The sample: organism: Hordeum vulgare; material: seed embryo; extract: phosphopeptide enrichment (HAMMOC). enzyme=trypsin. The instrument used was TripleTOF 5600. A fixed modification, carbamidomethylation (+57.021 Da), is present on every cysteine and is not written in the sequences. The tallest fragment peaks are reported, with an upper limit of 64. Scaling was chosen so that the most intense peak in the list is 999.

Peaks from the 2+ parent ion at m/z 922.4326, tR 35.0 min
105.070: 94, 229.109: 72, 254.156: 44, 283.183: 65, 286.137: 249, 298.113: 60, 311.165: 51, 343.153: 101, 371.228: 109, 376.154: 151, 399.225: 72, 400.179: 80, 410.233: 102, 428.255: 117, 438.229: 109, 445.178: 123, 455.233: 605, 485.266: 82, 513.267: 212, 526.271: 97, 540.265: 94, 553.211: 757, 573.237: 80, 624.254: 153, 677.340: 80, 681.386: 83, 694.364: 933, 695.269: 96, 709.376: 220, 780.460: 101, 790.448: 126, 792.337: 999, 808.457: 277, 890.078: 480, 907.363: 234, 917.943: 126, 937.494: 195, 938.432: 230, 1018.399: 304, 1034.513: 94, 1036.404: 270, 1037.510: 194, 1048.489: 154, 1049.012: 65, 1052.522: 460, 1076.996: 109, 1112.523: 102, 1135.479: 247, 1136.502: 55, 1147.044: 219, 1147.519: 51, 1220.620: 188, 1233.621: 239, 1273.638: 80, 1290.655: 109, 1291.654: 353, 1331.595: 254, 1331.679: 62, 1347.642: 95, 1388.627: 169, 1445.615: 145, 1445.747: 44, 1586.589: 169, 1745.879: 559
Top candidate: LGDLGGPVVEDPAAPNS[Phospho]R, probability 99%
Monoisotopic mass: 1842.8513 Da | Precursor mass error: -0.4 ppm | Backbone bonds with an ion: 10 of 17 | Neutral mass: 1842.851 Da | Order not shown by the fragments: L1-D3, P7-V8, P12-A13, P15-R18
Matched peaks:
286.137: b_3
371.228: a_4
399.225: b_4
438.229: b_5-H2O
455.233: y_4-H3PO4
513.267: b_6
526.271: y_5-H3PO4
540.265: internal-PVVED
553.211: y_4
624.254: y_5
681.386: a_8
694.364: y_7-H3PO4
709.376: b_8
780.460: a_9
790.448: b_9-H2O
792.337: y_7
808.457: b_9
907.363: y_8
937.494: b_10
938.432: y_9-H3PO4
1018.399: y_9-H2O
1034.513: b_11-H2O
1036.404: y_9
1037.510: y_10-H3PO4
1052.522: b_11
1135.479: y_10
1220.620: b_13
1233.621: y_12-H3PO4
1273.638: b_14-H2O
1290.655: y_13-H3PO4
1291.654: b_14
1331.595: y_12
1347.642: y_14-H3PO4
1388.627: y_13
1445.615: y_14